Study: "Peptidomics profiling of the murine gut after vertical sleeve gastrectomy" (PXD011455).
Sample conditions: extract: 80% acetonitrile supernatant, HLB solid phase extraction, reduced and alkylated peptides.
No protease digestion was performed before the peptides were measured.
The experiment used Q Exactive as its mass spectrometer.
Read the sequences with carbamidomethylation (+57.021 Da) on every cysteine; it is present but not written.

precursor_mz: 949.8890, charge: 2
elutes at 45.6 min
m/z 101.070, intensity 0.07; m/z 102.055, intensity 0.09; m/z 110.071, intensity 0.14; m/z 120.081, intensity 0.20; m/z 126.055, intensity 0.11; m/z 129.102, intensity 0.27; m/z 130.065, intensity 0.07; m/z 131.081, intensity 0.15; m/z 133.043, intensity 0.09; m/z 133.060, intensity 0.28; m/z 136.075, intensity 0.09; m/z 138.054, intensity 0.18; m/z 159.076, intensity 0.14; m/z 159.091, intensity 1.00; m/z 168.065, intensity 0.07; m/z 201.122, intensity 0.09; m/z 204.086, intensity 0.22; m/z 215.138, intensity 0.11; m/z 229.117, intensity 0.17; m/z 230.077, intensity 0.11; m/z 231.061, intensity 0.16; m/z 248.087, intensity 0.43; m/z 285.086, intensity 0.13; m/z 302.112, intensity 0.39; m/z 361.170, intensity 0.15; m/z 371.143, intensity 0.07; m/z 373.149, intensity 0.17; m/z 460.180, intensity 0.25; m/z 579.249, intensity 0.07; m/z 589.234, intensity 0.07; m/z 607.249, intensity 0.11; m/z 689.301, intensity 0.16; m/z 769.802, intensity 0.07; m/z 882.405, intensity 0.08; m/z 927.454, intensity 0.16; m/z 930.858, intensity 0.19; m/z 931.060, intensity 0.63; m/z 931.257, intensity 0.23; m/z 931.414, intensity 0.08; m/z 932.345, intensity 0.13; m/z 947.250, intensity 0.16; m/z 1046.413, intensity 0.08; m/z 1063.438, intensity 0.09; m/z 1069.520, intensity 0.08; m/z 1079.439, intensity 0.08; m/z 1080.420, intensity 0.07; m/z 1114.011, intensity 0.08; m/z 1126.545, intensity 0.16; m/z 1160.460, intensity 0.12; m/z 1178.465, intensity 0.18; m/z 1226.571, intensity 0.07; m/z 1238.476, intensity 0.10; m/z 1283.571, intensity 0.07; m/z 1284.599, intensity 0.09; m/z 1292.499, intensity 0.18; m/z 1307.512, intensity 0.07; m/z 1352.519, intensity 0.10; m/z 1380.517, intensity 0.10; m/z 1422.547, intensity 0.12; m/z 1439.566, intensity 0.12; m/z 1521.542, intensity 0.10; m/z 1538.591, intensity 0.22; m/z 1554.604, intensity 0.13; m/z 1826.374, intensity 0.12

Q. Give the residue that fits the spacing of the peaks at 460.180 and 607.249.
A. The gap amounts to 147.069; the matching residue is phenylalanine (F) at residue mass 147.068.

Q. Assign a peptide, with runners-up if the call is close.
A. SAWDFNDNKCNGEIDN - confident, 99%

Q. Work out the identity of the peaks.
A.
m/z 102.055: Imm-E
m/z 120.081: Imm-F
m/z 131.081: a(2)
m/z 133.043: Imm-C(cam)
m/z 133.060: y(1)
m/z 159.076: b(2)
m/z 159.091: Imm-W
m/z 201.122: internal ID-CO
m/z 229.117: internal ID
m/z 230.077: y(2)-H2O
m/z 231.061: y(2)-NH3
m/z 248.087: y(2)
m/z 302.112: internal WD
m/z 361.170: y(3)
m/z 373.149: internal AWD
m/z 460.180: b(4)
m/z 579.249: a(5)
m/z 589.234: b(5)-H2O
m/z 607.249: b(5)
m/z 769.802: b(13)²⁺
m/z 932.345: b(8)-H2O
m/z 1046.413: y(9)-NH3
m/z 1063.438: y(9)
m/z 1160.460: y(10)-H2O
m/z 1178.465: y(10)
m/z 1238.476: b(10)
m/z 1292.499: y(11)
m/z 1352.519: b(11)
m/z 1422.547: y(12)-NH3
m/z 1439.566: y(12)
m/z 1521.542: b(13)-NH3
m/z 1538.591: b(13)
m/z 1554.604: y(13)

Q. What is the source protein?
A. Pancreatic alpha-amylase 2a5 (Amy2a5, P00688), residues 147 to 162 (shared; other genes: 2).

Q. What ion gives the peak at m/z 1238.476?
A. m/z: 1238.476 | Ion: b(10) | Description: the first 10 residues (SAWDFNDNKC), charge 1+